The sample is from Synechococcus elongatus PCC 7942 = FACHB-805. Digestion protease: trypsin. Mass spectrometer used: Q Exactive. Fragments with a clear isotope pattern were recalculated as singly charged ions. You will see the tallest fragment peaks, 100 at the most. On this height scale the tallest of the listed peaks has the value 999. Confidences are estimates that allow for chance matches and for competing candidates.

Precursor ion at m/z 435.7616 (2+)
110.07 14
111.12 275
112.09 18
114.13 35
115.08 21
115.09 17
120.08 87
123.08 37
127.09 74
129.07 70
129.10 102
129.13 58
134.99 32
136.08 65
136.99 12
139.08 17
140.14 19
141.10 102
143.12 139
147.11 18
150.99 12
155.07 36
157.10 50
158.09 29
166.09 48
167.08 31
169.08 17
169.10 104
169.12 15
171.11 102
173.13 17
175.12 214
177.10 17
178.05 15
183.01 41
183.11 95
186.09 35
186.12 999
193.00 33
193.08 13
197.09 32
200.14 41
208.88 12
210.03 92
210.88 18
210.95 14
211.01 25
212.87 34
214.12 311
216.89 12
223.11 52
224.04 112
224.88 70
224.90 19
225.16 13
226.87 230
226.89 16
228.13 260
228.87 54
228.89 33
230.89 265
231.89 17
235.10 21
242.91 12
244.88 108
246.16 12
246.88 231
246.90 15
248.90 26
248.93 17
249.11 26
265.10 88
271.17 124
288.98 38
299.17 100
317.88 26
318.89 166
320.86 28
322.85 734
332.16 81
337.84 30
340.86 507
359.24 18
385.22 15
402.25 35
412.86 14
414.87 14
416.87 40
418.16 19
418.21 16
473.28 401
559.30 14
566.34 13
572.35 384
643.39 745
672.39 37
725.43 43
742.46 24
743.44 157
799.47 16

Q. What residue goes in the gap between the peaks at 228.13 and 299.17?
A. The match is alanine (A): gap 71.04, residue mass 71.04.

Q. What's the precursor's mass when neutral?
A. The value is 869.509 Da, the product of (m/z − 1.00728) and 2.

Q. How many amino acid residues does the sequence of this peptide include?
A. 9 amino acid residues.

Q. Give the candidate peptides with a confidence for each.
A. AGVAVANLR (99%)

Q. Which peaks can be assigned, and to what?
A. 175.12 y1, 402.25 y3, 473.28 y4, 572.35 y5, 643.39 y6, 742.46 y7, 799.47 y8, 129.07 b2, 228.13 b3, 299.17 b4, 158.09 y1-NH3, 271.17 y2-NH3, 385.22 y3-NH3, 725.43 y7-NH3, 200.14 a3, 112.09 immonium R-NH3

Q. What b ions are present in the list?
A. b2, b3 and b4.

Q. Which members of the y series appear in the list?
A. y1, y3, y4, y5, y6, y7 and y8.

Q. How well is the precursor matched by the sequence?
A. From the calculated m/z, 435.7614, an error of +0.4 ppm follows.

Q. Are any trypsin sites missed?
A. No site was missed.